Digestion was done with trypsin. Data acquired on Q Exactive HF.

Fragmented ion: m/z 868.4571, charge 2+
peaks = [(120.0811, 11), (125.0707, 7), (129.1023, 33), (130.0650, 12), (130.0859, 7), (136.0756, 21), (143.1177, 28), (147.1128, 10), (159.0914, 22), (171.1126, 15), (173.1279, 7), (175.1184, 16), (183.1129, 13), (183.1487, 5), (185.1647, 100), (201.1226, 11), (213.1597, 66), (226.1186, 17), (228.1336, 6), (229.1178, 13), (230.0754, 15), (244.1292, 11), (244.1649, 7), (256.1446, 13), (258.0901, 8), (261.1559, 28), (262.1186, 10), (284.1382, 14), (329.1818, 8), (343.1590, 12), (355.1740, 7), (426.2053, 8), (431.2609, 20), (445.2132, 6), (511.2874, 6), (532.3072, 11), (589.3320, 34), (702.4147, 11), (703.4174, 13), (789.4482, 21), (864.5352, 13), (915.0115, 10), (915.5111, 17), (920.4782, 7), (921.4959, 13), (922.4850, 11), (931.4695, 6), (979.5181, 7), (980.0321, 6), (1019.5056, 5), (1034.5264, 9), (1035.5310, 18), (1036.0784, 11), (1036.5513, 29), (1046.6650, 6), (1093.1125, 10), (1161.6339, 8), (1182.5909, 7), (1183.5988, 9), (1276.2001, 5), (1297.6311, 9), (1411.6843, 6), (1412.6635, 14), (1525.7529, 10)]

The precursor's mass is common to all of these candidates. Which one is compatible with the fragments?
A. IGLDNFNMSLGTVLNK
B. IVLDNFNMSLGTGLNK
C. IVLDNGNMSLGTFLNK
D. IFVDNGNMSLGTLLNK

IVLDNFNMSLGTGLNK (B). Matching the b and y ions to the spectrum gives 3 for A, 10 for B, 3 for C and 2 for D.

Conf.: very high, 99%
Annotation:
ion	m/z
immonium F	120.0811
y1-H2O	129.1023
y1-NH3	130.0859
y1	147.1128
a2	185.1647
b2	213.1597
y2-NH3	244.1292
y2	261.1559
int LGTG	329.1818
int LDN	343.1590
y4	431.2609
y5	532.3072
y6	589.3320
y7	702.4147
y8	789.4482
y9	920.4782
y10	1034.5264